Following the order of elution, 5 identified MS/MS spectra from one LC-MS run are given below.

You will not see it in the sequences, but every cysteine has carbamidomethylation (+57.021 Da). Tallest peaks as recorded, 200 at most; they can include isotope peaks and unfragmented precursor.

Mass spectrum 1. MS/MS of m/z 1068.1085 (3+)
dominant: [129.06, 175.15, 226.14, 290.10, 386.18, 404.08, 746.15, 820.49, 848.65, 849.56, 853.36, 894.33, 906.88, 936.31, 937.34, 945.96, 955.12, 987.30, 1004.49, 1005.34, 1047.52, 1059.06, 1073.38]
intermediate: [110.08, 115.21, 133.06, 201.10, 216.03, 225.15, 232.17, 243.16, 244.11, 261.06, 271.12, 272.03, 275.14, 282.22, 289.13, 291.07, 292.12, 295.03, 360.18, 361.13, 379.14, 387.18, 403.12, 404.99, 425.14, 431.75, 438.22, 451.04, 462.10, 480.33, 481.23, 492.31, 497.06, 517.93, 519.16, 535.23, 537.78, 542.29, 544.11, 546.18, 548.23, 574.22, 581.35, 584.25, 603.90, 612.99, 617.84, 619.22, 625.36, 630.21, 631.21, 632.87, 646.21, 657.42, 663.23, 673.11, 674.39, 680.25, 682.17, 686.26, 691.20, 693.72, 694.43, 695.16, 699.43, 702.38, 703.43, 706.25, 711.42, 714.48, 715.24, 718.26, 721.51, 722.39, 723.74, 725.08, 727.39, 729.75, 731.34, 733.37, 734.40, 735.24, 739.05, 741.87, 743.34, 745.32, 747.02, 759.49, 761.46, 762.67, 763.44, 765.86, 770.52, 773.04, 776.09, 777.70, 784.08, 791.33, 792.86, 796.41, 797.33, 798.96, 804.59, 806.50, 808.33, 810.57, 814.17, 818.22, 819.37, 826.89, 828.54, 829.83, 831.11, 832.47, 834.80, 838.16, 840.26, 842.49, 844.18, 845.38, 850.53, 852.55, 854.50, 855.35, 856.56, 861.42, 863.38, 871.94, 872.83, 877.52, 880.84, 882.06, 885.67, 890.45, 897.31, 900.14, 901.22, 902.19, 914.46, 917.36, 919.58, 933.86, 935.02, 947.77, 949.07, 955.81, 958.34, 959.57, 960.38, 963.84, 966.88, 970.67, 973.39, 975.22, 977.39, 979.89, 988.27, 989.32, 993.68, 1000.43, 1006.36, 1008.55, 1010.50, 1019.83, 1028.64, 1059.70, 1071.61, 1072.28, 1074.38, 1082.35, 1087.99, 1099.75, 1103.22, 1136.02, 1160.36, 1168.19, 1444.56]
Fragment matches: y1 +R = 175.15, y2 +D = 290.10, y4 +GD = 462.10, y7 +GNY = 796.41, y8 +G = 853.36, y9 +M[Oxidation] = 1000.43, y18 2+ = 852.55, y19 2+ +G = 880.84, b2 +NE = 244.11, b3 +C = 404.08, b5 +NQ = 646.21, b2-H2O = 226.14, b7-NH3 = 917.36, y21 2+ or y29 3+ = 987.30, imm(H) = 110.08, b3 iso1 = 404.99, y8 iso1 = 854.50
Suggested sequence: NECNQCKAPKPDGPGGGPGGSHM[Oxidation]GGNYGDDR
Probability correct: 98%

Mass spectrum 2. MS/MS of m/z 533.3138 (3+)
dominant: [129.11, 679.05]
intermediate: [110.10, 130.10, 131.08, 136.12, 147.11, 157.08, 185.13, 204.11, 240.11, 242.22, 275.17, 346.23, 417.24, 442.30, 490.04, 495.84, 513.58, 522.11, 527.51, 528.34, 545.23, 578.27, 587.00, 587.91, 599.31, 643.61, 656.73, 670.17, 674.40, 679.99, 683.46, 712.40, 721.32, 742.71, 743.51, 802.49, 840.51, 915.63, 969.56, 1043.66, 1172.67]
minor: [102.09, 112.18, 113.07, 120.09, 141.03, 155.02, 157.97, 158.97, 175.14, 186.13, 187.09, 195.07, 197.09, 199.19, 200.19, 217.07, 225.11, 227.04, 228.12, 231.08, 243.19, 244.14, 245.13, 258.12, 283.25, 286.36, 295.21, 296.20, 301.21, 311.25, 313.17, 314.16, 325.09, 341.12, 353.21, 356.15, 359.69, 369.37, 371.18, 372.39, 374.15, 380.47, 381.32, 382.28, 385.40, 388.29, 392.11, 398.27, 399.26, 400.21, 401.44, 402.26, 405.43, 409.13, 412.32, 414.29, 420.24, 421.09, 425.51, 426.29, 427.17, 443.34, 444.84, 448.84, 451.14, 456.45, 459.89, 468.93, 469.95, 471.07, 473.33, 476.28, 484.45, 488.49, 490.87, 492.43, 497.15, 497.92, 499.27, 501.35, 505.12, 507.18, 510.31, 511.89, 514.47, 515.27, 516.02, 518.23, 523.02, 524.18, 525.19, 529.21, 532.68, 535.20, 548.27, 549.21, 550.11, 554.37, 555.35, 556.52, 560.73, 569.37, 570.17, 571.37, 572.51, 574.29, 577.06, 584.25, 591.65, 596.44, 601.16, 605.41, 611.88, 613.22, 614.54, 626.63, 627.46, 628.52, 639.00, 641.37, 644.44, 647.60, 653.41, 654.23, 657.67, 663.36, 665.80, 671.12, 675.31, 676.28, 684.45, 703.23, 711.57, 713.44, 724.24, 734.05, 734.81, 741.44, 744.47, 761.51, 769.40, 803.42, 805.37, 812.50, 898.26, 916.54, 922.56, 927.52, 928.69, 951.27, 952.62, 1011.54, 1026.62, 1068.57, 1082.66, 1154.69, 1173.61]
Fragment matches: y1 +K = 147.11, y2 +G = 204.11, y3 +A = 275.17, y4 +A = 346.23, y5 +A = 417.24, y7 +EQ = 674.40, y8 +K = 802.49, y9 +L = 915.63, y10 +Q = 1043.66, y11 +E = 1172.67, y11 2+ = 587.00, y12 2+ +I = 643.61, y13 2+ +A = 679.05, y14 3+ +K = 495.84, b2 +LK = 242.22, b3 +A = 313.17, b3 2+ = 157.08, b4 +I = 426.29, b5 +E = 555.35, b6 +Q = 683.46, y1-H2O = 129.11, y7 iso1 = 675.31, y8 iso1 = 803.42, y9 iso1 = 916.54, y11 iso1 = 1173.61
Suggested sequence: LKAIEQLKEQAAAGK
Probability correct: 99%

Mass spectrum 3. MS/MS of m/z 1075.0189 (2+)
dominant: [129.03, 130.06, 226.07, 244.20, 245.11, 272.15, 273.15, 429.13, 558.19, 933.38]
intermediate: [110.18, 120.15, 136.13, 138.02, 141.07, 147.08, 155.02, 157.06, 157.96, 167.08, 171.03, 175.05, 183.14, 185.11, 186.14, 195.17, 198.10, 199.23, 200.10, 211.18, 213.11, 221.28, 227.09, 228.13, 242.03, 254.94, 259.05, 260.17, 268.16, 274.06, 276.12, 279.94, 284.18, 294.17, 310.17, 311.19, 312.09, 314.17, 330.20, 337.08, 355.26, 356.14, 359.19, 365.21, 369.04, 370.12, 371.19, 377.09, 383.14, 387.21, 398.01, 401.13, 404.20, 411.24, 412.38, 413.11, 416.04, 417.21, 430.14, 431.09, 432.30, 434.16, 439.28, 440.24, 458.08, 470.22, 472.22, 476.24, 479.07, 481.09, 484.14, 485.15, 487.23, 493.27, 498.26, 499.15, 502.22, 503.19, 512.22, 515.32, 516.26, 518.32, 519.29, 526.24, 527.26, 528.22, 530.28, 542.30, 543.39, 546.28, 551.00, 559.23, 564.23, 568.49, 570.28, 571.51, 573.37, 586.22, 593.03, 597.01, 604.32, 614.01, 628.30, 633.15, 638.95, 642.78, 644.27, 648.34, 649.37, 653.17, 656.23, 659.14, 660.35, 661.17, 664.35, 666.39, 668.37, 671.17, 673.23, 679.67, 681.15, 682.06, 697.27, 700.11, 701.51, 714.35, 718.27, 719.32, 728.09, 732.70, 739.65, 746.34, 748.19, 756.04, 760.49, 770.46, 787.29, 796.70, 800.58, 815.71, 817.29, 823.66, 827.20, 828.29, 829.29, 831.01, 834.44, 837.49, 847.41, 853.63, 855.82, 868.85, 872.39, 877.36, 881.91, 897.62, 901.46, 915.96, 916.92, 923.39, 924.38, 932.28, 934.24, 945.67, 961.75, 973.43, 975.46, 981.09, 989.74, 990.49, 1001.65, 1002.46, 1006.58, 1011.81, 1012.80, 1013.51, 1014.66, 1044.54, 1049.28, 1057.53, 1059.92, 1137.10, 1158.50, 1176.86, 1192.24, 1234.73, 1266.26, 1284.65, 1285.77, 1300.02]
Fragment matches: y1 +K = 147.08, y2 +P = 244.20, y5 +ISV = 543.39, y9 = 973.43, b4 = 476.24, b5 +Q = 604.32, b7 +GV = 760.49, y1-H2O = 129.03, y2-H2O = 226.07, b2-NH3 = 211.18, b3-H2O = 311.19, b6-NH3 = 644.27, imm(F) = 120.15
Suggested sequence: KVTFQGVGDEDGEDEISVPK
Probability correct: 99%

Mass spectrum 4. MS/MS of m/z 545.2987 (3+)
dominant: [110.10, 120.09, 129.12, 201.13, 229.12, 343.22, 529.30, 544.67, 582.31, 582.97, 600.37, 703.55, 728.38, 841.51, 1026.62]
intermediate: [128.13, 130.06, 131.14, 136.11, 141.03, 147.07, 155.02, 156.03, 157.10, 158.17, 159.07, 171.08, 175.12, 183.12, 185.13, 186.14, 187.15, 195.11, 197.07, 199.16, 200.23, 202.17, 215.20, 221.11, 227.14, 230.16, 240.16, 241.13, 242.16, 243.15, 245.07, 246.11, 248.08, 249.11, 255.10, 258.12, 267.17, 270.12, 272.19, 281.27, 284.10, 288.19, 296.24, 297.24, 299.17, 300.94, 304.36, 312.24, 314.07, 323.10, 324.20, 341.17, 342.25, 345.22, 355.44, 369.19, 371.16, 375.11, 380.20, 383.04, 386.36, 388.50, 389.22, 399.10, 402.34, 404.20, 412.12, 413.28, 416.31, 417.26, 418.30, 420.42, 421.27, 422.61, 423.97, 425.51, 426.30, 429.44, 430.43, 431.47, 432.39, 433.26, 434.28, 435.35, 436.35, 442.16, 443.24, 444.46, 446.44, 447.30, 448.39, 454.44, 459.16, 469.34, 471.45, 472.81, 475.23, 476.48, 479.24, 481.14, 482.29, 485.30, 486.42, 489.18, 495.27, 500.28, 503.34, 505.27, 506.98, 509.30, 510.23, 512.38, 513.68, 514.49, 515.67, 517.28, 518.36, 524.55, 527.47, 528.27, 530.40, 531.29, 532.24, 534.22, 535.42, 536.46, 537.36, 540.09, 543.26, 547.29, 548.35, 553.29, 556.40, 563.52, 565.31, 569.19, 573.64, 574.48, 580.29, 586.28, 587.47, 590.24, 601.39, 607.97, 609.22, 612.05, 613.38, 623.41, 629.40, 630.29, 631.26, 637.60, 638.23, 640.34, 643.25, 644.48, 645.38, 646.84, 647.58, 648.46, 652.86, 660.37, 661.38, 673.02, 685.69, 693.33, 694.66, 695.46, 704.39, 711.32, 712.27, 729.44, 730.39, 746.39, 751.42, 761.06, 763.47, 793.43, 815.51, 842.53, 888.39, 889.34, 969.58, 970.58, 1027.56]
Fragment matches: y1 +R = 175.12, y2 +P = 272.19, y3 +A = 343.22, y4 +W = 529.30, y5 +A = 600.37, y6 +Q = 728.38, y7 +L = 841.51, y8 +K = 969.58, y8 2+ = 485.30, y9 +G = 1026.62, y12 2+ +LEH = 703.55, b2 +DL = 229.12, b3 +L = 342.25, b7 = 793.43, y1-H2O = 157.10, a2 = 201.13, y10 2+ or y5-H2O = 582.31, y11 2+ or b11 2+ = 646.84, imm(H) = 110.10, imm(W) = 159.07, y4 iso1 = 530.40, y5 iso1 = 601.39, y6 iso1 = 729.44, y7 iso1 = 842.53, y9 iso1 = 1027.56
Suggested sequence: DLLEHGKLQAWAPR
Probability correct: 99%

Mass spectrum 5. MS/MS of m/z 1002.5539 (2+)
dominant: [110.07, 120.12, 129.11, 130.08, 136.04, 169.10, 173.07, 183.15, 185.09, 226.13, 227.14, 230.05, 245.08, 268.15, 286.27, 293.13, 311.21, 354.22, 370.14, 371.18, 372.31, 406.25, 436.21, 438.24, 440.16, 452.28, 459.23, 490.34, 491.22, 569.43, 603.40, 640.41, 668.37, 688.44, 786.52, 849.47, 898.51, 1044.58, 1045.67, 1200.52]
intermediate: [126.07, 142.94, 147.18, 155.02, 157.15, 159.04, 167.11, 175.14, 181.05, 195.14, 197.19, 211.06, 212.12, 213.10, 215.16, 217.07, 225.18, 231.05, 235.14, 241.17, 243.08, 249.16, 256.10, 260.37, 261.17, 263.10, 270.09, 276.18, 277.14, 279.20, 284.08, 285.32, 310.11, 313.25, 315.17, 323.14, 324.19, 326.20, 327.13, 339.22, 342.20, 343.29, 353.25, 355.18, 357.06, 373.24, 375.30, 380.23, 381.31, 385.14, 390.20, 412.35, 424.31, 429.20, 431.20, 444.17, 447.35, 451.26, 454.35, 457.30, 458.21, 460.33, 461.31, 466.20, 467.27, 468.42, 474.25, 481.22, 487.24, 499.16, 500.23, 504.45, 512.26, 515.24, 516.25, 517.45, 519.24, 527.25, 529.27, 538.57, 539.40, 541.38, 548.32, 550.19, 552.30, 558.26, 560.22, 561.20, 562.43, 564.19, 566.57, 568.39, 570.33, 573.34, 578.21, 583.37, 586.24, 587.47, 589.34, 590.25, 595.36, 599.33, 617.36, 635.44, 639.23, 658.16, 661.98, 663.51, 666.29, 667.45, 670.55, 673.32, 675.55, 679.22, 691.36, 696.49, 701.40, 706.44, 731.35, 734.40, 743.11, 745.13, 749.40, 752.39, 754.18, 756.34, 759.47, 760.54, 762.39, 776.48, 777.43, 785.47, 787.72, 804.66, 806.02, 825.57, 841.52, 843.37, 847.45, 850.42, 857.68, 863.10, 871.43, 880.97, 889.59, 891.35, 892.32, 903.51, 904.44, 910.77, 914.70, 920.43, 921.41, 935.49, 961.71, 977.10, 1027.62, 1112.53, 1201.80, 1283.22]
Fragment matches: y1 +K = 147.18, y4 +AQI = 459.23, y6 +TQ = 688.44, y7 +A = 759.47, y10 +PST = 1044.58, b2 +TA = 173.07, b3 +L = 286.27, b5 +YE = 578.21, b6 +L = 691.36, y1-H2O = 129.11, b3-H2O = 268.15, b4-H2O = 431.20, b6-H2O = 673.32, b7-H2O = 786.52, a7 = 776.48, imm(Y) = 136.04, y10 iso1 = 1045.67
Suggested sequence: TALYELLGVPSTATQAQIK
Probability correct: 99%

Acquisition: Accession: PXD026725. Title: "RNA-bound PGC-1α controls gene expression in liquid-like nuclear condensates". Species sampled: Mus musculus. Enzyme: trypsin. Fragments were measured at unit resolution, so match them within 0.5 m/z.